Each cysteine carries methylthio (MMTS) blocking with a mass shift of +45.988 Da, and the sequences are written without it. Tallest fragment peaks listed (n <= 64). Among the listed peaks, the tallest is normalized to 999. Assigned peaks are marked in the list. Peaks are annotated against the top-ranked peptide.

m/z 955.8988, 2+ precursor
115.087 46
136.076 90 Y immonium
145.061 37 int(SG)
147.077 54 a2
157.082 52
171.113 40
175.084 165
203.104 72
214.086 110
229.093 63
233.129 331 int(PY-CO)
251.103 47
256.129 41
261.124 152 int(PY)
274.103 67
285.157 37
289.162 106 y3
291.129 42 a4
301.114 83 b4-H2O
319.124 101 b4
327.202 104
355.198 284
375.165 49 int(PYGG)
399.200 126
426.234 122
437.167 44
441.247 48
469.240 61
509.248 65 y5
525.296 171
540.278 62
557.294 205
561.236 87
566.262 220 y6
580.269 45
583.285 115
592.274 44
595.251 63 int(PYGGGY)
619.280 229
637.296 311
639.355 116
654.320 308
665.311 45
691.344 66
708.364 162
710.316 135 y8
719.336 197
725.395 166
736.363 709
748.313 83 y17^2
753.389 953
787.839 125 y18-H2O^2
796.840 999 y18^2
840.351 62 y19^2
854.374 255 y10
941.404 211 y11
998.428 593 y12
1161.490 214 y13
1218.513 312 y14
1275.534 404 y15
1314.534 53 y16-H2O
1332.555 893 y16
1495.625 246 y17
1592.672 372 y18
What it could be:
1. SSGSPYGGGYGSGSGSGGYGGR (0.99)
PTMs: none
Calculated mass: 1909.7827 Da
Precursor mass error: +0.2 ppm
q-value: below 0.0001
Protein: Heteroous nuclear ribonucleoprotein A3 (HNRNPA3, A0A1D5PXH1)
Neutral mass: 1909.783 Da

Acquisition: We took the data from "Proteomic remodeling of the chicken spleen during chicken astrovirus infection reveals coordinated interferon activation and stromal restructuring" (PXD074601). Taxonomy: Gallus gallus. Sample conditions: strain: specific-pathogen-free White Leghorn; material: spleen; time: 4 days post-infection. Enzyme used for proteolysis: trypsin. Mass spectrometer used: Q Exactive.